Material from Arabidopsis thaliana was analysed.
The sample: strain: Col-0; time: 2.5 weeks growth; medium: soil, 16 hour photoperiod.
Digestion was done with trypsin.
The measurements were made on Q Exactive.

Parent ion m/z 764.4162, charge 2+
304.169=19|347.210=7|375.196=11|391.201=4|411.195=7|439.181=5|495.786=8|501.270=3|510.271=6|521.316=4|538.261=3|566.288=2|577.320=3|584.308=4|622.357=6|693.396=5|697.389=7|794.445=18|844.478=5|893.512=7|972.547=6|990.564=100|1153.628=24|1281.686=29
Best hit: VFGAYPVTATNLFK
Confidence: 99%
Other possibilities: n/a
Modified residues: none
Molecular formula: C74H110N16O19
Calculated monoisotopic mass: 1526.8133 Da
Precursor mass error: +3.0 ppm
Intensity explained: 82%
Cleavages seen: 9 of 13
Protein: Phytyl ester synthase 1, chloroplastic (PES1, Q9ZVN2)
Measured neutral mass: 1526.818 Da
Peak annotations:
304.169=19 b3|347.210=7 unknown|375.196=11 unknown|391.201=4 unknown|411.195=7 unknown|439.181=5 unknown|495.786=8 y9 2+|501.270=3 unknown|510.271=6 a5|521.316=4 y4|538.261=3 b5|566.288=2 unknown|577.320=3 y10 2+|584.308=4 internal PVTATN|622.357=6 y5|693.396=5 y6|697.389=7 unknown|794.445=18 y7|844.478=5 unknown|893.512=7 y8|972.547=6 y9-H2O|990.564=100 y9|1153.628=24 y10|1281.686=29 y12